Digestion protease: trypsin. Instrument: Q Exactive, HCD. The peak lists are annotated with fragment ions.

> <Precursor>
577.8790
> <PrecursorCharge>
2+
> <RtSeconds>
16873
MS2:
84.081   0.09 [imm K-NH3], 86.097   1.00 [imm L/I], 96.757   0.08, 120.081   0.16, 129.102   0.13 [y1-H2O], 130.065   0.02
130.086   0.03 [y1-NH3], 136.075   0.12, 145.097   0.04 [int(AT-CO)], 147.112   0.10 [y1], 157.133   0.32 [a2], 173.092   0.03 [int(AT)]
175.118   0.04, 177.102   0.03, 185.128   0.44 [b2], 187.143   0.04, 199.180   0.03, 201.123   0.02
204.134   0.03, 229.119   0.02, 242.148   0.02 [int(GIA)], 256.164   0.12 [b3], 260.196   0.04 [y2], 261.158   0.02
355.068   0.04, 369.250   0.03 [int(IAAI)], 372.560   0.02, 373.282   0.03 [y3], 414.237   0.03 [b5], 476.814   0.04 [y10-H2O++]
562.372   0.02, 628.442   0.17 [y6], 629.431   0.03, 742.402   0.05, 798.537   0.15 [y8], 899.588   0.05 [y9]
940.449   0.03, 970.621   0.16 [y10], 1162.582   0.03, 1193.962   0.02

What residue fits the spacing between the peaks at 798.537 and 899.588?
The step is 101.051; threonine (T) has residue mass 101.048 and matches it.

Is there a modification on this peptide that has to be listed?
No, nothing to report.

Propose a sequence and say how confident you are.
LAATGIAAILLK
Estimated probability: 0.99
Other possibilities: -

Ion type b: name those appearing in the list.
b2, b3 and b5.